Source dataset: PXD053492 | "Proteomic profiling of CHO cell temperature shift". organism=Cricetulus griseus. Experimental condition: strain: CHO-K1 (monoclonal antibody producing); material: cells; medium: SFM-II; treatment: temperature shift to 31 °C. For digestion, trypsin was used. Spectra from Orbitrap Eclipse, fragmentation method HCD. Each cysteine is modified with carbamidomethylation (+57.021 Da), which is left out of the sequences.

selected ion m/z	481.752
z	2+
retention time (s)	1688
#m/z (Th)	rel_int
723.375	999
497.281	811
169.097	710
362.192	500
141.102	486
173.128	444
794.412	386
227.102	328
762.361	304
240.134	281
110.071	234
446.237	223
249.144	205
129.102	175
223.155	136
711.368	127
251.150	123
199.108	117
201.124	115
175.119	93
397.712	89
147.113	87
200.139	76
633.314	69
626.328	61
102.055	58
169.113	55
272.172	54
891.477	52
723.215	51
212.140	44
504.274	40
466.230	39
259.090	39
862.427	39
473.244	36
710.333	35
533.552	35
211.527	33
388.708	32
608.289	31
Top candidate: APAPEPGAPR (highly likely)
PTMs: none; Chemical formula: C42H67N13O13; Theoretical neutral mass: 961.4981 Da; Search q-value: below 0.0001; Source protein: Ran-binding protein 3 (Ranbp3, A0A8C2MWX0); Protein positions: 514-523; Taxon: Cricetulus griseus; Neutral mass: 961.489 Da
Labelled peaks: 102.055 [imm(E)] | 141.102 [a2] | 169.097 [b2] | 175.119 [y1] | 199.108 [PE-CO internal] | 212.140 [a3] | 227.102 [PE internal] | 240.134 [b3] | 249.144 [y5²⁺] | 272.172 [y2] | 362.192 [y7²⁺] | 388.708 [y8-H2O²⁺] | 397.712 [y8²⁺] | 446.237 [y9²⁺] | 466.230 [b5] | 473.244 [parent-NH3²⁺] | 497.281 [y5] | 626.328 [y6] | 723.375 [y7] | 794.412 [y8] | 891.477 [y9]